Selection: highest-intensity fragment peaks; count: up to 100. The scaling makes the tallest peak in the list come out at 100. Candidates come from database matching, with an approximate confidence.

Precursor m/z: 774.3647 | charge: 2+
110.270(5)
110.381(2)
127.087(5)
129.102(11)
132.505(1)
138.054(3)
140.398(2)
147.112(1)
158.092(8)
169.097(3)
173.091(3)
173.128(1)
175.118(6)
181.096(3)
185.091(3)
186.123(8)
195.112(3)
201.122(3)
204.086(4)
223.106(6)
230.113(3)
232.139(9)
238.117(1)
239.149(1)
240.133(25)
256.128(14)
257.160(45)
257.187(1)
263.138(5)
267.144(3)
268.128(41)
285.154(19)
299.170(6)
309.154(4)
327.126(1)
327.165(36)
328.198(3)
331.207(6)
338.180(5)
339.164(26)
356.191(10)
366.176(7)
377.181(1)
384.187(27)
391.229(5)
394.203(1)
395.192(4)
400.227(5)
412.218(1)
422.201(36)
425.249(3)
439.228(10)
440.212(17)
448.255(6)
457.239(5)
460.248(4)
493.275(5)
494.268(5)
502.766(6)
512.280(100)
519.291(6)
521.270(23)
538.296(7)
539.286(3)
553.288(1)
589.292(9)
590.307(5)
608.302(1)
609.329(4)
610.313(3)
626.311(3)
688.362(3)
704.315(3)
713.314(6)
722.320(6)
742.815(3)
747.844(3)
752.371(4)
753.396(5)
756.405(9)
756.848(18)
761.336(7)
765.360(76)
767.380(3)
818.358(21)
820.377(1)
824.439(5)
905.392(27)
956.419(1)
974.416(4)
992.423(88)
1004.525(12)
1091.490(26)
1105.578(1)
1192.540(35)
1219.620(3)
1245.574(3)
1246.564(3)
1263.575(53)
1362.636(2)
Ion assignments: no ion series assigned
Possible identities: no reliable match
Precursor neutral mass: 1546.715 Da

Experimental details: Experimental condition: organism: Synechococcus; treatment: cyanophage infection. Enzyme used for proteolysis: trypsin. These are HCD spectra acquired on Q Exactive.